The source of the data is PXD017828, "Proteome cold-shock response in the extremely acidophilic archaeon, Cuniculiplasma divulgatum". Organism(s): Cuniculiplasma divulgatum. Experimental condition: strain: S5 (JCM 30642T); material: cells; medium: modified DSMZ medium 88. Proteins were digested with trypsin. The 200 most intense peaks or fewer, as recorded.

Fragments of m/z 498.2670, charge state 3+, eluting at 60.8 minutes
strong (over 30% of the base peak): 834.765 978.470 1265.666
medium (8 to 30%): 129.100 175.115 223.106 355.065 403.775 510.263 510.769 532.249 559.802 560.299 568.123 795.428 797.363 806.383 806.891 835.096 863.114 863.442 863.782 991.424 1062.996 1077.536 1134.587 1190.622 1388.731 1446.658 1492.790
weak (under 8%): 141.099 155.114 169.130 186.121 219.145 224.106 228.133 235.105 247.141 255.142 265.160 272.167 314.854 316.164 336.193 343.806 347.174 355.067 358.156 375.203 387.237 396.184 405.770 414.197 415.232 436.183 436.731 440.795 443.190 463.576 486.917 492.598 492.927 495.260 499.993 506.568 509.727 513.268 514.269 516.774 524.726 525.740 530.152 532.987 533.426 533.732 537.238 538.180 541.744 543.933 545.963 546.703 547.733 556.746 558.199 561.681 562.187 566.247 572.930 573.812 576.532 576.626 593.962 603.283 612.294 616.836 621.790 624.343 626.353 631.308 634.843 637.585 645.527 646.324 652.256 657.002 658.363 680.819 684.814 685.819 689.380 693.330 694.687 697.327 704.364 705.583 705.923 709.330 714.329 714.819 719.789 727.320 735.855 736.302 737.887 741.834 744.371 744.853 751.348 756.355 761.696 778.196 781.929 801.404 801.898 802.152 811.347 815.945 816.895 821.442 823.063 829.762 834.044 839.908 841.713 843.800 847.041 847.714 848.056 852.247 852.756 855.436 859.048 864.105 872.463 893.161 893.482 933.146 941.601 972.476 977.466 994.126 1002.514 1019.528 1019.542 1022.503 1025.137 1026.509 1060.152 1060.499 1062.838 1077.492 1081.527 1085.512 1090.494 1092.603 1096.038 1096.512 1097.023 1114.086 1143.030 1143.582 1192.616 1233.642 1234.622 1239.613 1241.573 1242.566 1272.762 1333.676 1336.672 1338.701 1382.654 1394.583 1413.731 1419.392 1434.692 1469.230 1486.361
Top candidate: NIFVFVDETRPR [high]
Modifications: none
Molecular formula: C68H105N19O19
Precursor error: -2.8 ppm
Share of listed intensity explained: 22%
Cleavages seen: 8 of 11
Fragment ions: [(175.12, "y1"), (228.13, "b2"), (255.14, "y2-17"), (265.16, "y4(2+)"), (272.17, "y2"), (375.20, "b3"), (436.73, "y7(2+)"), (492.60, "p-17(3+)"), (510.26, "y8(2+)"), (510.77, "y8(2+) M+1"), (559.80, "y9(2+)"), (560.30, "y9(2+) M+1"), (624.34, "y10-18(2+)"), (658.36, "y5"), (756.36, "y6-17"), (855.44, "y7-17"), (872.46, "y7"), (1002.51, "y8-17"), (1019.53, "y8"), (1265.67, "y10"), (1492.79, "p")]